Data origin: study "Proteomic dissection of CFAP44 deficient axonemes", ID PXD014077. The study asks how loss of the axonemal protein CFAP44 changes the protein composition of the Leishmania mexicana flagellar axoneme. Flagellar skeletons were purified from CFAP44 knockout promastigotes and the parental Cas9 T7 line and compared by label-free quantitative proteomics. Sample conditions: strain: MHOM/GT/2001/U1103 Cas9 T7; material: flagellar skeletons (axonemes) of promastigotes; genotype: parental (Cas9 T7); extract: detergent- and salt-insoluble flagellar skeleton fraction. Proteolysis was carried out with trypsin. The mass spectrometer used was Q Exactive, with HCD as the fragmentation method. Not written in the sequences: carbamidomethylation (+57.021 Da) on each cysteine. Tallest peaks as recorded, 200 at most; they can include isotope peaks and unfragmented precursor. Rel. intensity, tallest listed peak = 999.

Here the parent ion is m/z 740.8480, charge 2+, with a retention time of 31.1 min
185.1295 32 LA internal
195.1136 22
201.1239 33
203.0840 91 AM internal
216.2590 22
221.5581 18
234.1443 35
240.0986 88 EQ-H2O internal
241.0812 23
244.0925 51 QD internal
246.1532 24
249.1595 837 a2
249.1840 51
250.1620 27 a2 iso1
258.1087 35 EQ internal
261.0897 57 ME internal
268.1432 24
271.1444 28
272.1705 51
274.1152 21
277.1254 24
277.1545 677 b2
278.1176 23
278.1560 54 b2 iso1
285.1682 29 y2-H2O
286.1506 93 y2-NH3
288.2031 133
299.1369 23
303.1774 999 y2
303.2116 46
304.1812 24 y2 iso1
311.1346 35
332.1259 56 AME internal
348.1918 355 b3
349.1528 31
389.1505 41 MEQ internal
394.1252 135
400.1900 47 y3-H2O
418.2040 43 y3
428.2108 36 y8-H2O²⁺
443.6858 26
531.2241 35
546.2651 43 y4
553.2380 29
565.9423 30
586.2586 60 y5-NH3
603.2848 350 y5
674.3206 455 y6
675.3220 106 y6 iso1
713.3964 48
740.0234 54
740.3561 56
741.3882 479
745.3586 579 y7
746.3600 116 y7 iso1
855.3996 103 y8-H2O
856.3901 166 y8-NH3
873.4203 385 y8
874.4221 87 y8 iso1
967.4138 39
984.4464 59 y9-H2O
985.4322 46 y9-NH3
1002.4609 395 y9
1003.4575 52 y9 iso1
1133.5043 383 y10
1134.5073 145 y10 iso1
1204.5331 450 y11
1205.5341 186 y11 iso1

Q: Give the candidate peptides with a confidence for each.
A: YLAMEQAAGQDQR
Reliability: 99%